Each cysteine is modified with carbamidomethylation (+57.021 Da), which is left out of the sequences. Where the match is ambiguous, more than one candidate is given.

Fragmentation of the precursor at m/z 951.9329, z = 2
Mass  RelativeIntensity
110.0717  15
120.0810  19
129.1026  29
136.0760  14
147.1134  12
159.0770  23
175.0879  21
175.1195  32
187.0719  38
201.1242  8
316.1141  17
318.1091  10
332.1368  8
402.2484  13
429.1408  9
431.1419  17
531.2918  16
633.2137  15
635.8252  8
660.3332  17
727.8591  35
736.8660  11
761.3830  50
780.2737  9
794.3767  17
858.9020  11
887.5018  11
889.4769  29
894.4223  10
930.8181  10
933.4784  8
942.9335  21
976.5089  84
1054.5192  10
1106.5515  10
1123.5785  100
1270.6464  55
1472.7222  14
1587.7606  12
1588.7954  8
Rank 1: DAEDW[+15.9949]FFSKTEELNR - fairly high
Modifications: oxidation on W5; Chemical formula: C84H119N21O30; Theoretical neutral mass: 1901.8432 Da; Mass error: +4.2 ppm; Intensity explained: 80%
Peaks accounted for: 1123.5785 [y9]; 976.5089 [y8]; 1270.6464 [y10]; 761.3830 [y6]; 187.0719 [b2]; 727.8591 [y11-H2O++]; 175.1195 [y1]; 889.4769 [y7]; 159.0770 [a2]; 942.9335 [p-H2O++]; 120.0810 [imm. F]; 316.1141 [b3]; 794.3767 [y12++]; 660.3332 [y5]; 431.1419 [b4]; 531.2918 [y4]; 633.2137 [b5]; 1472.7222 [y11]; 402.2484 [y3]; 1587.7606 [y12]; 858.9020 [y13++]; 736.8660 [y11++]; 894.4223 [y14++]; 1106.5515 [y9-NH3]; 318.1091 [DW[+15.9949] internal]; 635.8252 [y10++]

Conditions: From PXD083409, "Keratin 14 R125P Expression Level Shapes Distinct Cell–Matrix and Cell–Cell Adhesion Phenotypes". Biological source: Homo sapiens. The protein sample was treated with trypsin for digestion. For these measurements the instrument was Q Exactive HF.